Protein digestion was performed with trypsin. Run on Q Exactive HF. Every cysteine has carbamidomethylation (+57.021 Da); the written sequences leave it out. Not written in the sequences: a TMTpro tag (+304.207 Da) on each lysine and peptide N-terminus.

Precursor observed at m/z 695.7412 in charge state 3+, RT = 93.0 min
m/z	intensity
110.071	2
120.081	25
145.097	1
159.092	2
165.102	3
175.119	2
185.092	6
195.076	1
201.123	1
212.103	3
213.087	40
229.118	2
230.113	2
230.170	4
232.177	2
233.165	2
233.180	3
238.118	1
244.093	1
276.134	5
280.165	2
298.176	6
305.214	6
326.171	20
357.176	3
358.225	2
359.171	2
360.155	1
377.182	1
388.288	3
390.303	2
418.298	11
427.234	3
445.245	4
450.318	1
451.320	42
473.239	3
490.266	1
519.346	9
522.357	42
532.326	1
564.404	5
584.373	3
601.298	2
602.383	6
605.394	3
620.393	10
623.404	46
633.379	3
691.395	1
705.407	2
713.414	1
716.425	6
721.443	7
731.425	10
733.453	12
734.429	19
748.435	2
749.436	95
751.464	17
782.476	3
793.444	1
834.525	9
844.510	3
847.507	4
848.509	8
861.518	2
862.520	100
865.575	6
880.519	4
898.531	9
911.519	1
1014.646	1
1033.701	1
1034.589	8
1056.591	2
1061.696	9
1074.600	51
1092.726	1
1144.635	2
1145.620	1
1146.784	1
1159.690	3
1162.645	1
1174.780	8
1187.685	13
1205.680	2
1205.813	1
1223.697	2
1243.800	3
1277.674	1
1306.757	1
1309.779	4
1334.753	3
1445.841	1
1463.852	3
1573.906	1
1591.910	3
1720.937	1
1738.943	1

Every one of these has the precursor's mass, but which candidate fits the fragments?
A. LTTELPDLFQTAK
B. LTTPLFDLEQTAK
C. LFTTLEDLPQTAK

Answer A: LTTELPDLFQTAK. Matched b and y ions by option: 14 for A, 9 for B and 8 for C.

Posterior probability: 99%
Peak labels: b5 at 862.52; b4 at 749.44; b7 at 1074.60; y3 at 623.40; y2 at 522.36; y1 at 451.32; int PD at 213.09; immonium F at 120.08; int LPD at 326.17; y4-NH3 at 734.43; y4 at 751.46; b8 at 1187.69; y4-H2O at 733.45; b1 at 418.30; b4-H2O at 731.43; b3 at 620.39; y5 at 898.53; a5 at 834.53; b2 at 519.35; a4 at 721.44; int PD-CO at 185.09; b3-H2O at 602.38; whole tag at 305.21; int FQ at 276.13; y5-H2O at 880.52; b9 at 1334.75; b5-H2O at 844.51; y3-H2O at 605.39; a8 at 1159.69; int QT-H2O at 212.10; int PDLF at 473.24; b7-H2O at 1056.59; y8-H2O at 1205.68; int PDLFQ at 601.30; y8 at 1223.70; a1 at 390.30; int QT at 230.11; int FQT-H2O at 359.17; int DL at 229.12; a9 at 1306.76; int FQT at 377.18; int DL-CO at 201.12; int LFQT at 490.27